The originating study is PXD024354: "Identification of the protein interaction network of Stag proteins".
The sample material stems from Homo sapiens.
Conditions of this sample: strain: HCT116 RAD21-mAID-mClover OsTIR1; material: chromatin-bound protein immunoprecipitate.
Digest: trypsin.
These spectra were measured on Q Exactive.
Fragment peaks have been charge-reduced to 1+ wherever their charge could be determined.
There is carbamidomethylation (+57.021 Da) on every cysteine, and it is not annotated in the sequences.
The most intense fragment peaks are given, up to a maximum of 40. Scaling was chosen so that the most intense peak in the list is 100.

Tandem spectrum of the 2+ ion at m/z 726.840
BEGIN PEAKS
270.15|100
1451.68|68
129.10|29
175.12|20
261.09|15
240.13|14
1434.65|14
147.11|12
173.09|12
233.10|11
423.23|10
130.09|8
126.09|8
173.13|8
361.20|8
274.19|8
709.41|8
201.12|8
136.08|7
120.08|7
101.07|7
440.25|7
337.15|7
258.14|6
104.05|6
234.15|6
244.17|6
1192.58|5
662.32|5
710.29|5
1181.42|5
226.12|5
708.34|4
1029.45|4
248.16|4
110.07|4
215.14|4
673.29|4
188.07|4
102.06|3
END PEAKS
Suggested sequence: MEMEEKELQASK
Match probability: 0.90
Formula: C59H101N15O23S2
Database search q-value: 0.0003
From protein: Dedicator of cytokinesis protein 5 (DOCK5, Q9H7D0)
Protein's organism: Homo sapiens
Marked peaks: 101.07 imm. Q, 102.06 imm. E, 104.05 imm. M, 129.10 y1-18, 130.09 y1-17, 147.11 y1, 233.10 a2, 234.15 y2, 261.09 b2, 1192.58 y10